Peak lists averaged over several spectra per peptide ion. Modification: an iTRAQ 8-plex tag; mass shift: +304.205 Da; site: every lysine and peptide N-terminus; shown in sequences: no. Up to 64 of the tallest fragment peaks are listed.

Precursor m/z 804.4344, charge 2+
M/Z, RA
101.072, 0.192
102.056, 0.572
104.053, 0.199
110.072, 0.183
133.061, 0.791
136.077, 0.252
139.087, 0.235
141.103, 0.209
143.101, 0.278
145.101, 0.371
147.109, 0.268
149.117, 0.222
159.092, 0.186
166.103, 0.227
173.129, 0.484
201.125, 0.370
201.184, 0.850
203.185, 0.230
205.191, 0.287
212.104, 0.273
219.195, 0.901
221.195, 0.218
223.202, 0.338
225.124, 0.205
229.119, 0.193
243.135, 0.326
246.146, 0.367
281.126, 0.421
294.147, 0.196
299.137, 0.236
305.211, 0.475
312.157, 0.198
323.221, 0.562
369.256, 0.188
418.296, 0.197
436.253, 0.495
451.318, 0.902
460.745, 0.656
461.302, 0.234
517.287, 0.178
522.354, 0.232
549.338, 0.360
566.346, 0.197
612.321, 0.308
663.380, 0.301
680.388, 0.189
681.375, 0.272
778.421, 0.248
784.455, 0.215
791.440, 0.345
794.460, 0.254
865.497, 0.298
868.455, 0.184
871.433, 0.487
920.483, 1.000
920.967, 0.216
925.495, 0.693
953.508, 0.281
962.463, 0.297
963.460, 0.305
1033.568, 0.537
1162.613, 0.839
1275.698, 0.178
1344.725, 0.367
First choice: MLNQELELSLN, probability 99%
Chemical formula: C62[13C]7H118N17[15N]O23S
Theoretical neutral mass: 1606.8543 Da
Bond coverage: 10 of 10
Source protein: ATP-dependent Clp protease ATP-binding subunit ClpA (clpA, P0ABH9)
Location: 1-11
Species: Escherichia coli
Peak assignments: 101.07 immonium Q, 102.06 immonium E, 104.05 immonium M, 133.06 y1, 229.12 y2-17, 246.15 y2, 305.21 intact tag, 436.25 b1, 549.34 b2, 663.38 b3, 791.44 b4, 920.48 b5, 1033.57 b6, 1162.61 b7, 1275.70 b8, 1344.73 b9-18

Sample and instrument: Species: Escherichia coli. Frag. method: HCD.